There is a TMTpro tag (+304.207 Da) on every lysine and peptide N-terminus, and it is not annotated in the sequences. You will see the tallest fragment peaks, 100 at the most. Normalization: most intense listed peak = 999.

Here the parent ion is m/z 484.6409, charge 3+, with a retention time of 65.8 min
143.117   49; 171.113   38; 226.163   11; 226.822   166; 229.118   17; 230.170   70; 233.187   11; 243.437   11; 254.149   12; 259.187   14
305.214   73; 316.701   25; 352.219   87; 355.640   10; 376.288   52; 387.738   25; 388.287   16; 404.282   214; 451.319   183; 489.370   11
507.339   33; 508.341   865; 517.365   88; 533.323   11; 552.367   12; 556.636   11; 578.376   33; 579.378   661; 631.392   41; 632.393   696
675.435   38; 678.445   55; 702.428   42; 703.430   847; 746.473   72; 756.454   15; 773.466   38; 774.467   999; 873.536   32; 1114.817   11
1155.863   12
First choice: VLDAAVAGK, probability 99%
Calculated monoisotopic mass: 1450.9005 Da
Error: +0.3 ppm
Share of listed intensity explained: 88%
Backbone bonds with an ion: 8 of 8
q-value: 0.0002
Order taken from the database: none
Peak assignments: y1 (451.319), y1(2+) (226.163), y2 (508.341), y3 (579.378), y4 (678.445), b1 (404.282), b2 (517.365), b3 (632.393), b4 (703.430), b5 (774.467), b6 (873.536), b5-18 (756.454), a1 (376.288), a2 (489.370), a4 (675.435), a5 (746.473), AV-28 internal (143.117), AV internal (171.113), LD internal (229.118), cleaved tag (305.214)

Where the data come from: The protease used was trypsin. The data come from Orbitrap Fusion Lumos.